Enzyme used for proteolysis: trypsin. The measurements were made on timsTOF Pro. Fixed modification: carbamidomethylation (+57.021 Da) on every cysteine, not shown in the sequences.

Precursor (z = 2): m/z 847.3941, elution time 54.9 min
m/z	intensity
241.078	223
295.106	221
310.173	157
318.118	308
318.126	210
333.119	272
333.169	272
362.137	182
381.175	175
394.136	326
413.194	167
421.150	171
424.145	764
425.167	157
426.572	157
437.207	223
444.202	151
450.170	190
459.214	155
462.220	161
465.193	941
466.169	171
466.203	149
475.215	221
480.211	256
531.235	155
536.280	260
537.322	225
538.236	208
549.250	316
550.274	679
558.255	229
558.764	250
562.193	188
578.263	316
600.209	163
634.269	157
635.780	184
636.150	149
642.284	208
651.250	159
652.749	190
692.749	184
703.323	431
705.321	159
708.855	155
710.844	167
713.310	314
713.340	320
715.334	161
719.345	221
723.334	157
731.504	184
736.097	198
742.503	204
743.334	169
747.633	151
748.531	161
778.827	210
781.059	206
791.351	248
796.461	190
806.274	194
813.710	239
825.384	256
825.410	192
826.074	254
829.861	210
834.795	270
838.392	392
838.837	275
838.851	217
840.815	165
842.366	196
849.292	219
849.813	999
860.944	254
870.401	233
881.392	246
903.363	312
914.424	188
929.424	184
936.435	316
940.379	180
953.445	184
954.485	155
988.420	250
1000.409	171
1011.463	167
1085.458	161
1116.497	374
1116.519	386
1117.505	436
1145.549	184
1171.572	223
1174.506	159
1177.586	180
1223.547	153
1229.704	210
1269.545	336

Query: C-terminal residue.
That is lysine (K).

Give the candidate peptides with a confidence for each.
TTDFIYQLYSEEGK - 99%

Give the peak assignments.
mz,ion
465.193,b4
838.392,prec-H2O^2+
1116.519,y9
549.250,y5
936.435,y8-NH3
558.764,y9^2+
318.126,b3
825.410,y7
953.445,y8
1145.549,b9
462.220,y4
723.334,b6-H2O
531.235,y5-H2O
444.202,y4-H2O

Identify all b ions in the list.
b3, b4 and b9.

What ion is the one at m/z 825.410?
mz=825.410; ion=y7; description=the last 7 residues (LYSEEGK), charge 1+

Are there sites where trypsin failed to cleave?
Zero.

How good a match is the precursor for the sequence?
Expected m/z 847.4014; deviation -8.6 ppm.